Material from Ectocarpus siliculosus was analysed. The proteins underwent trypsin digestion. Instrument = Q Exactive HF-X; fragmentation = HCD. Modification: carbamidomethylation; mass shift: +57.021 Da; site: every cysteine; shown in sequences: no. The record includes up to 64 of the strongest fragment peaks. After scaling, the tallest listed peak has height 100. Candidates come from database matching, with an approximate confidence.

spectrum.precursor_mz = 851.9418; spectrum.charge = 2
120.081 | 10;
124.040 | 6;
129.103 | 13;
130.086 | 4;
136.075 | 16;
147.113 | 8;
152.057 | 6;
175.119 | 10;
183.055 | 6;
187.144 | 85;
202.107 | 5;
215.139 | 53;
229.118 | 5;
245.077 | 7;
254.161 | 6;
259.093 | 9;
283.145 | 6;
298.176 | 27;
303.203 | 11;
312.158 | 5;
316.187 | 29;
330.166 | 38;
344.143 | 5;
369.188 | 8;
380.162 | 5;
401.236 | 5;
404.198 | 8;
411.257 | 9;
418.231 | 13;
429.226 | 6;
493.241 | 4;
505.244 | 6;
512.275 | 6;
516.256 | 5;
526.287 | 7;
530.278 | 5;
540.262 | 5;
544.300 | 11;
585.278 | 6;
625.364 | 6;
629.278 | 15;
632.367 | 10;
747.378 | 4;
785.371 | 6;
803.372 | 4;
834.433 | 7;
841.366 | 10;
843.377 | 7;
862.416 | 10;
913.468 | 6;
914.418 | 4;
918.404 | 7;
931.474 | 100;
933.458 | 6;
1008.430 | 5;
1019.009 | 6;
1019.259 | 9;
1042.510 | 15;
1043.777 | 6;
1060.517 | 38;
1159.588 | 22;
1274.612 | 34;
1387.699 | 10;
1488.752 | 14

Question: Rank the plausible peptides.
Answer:
- TITLDVEPSDTIDGVK [confident]

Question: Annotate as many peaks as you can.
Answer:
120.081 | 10 ?;
124.040 | 6 ?;
129.103 | 13 y1-18;
130.086 | 4 y1-17;
136.075 | 16 ?;
147.113 | 8 y1;
152.057 | 6 ?;
175.119 | 10 ?;
183.055 | 6 ?;
187.144 | 85 a2;
202.107 | 5 ?;
215.139 | 53 b2;
229.118 | 5 internal-LD;
245.077 | 7 ?;
254.161 | 6 ?;
259.093 | 9 ?;
283.145 | 6 ?;
298.176 | 27 b3-18;
303.203 | 11 y3;
312.158 | 5 internal-TLD-18;
316.187 | 29 b3;
330.166 | 38 internal-TLD;
344.143 | 5 internal-DVE;
369.188 | 8 ?;
380.162 | 5 ?;
401.236 | 5 ?;
404.198 | 8 ?;
411.257 | 9 b4-18;
418.231 | 13 y4;
429.226 | 6 ?;
493.241 | 4 ?;
505.244 | 6 ?;
512.275 | 6 ?;
516.256 | 5 ?;
526.287 | 7 b5-18;
530.278 | 5 ?;
540.262 | 5 ?;
544.300 | 11 b5;
585.278 | 6 ?;
625.364 | 6 b6-18;
629.278 | 15 internal-PSDTID;
632.367 | 10 y6;
747.378 | 4 ?;
785.371 | 6 ?;
803.372 | 4 ?;
834.433 | 7 ?;
841.366 | 10 ?;
843.377 | 7 ?;
862.416 | 10 ?;
913.468 | 6 y9-18;
914.418 | 4 ?;
918.404 | 7 ?;
931.474 | 100 y9;
933.458 | 6 ?;
1008.430 | 5 ?;
1019.009 | 6 ?;
1019.259 | 9 ?;
1042.510 | 15 y10-18;
1043.777 | 6 ?;
1060.517 | 38 y10;
1159.588 | 22 y11;
1274.612 | 34 y12;
1387.699 | 10 y13;
1488.752 | 14 y14

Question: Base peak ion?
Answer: It is y9 at m/z 931.474: the last 9 residues (PSDTIDGVK), charge 1+.

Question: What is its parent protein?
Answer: Similar to ubiquitin (Esi_0302_0019, D7FWC9), residues 12 to 27; number of other genes with the same peptide: 1.

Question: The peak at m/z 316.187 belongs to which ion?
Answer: What appears at m/z 316.187 is b3, namely the first 3 residues (TIT), charge 1+.